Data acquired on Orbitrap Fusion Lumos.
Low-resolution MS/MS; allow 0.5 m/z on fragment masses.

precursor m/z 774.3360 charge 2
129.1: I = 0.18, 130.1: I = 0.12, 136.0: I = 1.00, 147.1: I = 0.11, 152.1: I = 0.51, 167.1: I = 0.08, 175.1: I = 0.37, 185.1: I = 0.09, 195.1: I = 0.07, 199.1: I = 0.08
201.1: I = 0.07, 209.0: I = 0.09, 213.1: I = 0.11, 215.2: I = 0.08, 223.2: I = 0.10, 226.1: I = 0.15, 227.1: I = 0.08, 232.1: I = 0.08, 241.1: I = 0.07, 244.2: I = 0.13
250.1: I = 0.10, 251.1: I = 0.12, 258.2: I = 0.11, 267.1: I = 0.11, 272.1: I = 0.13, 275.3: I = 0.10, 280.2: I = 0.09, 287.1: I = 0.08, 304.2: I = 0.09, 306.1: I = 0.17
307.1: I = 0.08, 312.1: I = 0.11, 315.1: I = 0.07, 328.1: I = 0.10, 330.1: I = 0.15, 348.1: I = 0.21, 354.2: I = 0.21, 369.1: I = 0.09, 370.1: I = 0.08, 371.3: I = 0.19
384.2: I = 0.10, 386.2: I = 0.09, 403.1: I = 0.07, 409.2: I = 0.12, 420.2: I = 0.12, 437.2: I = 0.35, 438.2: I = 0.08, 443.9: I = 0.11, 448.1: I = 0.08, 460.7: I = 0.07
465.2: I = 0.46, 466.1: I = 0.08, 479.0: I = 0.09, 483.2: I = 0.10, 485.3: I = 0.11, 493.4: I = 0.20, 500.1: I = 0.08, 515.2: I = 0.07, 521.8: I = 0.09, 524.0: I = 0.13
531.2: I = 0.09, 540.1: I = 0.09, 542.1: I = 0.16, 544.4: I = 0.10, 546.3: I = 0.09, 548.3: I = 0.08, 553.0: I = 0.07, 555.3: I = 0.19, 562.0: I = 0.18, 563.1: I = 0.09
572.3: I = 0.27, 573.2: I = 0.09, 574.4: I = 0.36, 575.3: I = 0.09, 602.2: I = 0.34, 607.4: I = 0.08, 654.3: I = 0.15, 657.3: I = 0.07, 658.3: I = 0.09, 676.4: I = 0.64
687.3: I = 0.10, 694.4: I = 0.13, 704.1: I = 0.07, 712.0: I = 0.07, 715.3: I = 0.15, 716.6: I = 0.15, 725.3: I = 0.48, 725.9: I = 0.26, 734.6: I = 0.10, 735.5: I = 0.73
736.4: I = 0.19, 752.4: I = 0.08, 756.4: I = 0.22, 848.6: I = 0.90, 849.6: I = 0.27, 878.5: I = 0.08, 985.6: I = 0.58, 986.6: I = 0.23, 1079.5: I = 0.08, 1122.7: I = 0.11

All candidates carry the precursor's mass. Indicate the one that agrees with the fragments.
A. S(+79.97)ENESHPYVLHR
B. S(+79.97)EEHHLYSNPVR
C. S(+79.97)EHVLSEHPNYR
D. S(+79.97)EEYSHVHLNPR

Option: B; peptide: S(+79.97)EEHHLYSNPVR.

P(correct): 0.99
Assigned peaks: 175.1 y1 | 371.3 y3 | 485.3 y4 | 572.3 y5 | 735.5 y6 | 848.6 y7 | 985.6 y8 | 493.4 y8 2+ | 1122.7 y9 | 562.0 y9 2+ | 354.2 y3-NH3 | 199.1 b2-H3PO4 | 328.1 b3-H3PO4 | 465.2 b4-H3PO4 | 602.2 b5-H3PO4 | 715.3 b6-H3PO4 | 878.5 b7-H3PO4 | 1079.5 b9-H3PO4 | 725.3 prec-H3PO4 2+ | 136.0 imm(Y) | 466.1 b4-H3PO4 isotope | 573.2 y5 isotope | 736.4 y6 isotope | 849.6 y7 isotope | 986.6 y8 isotope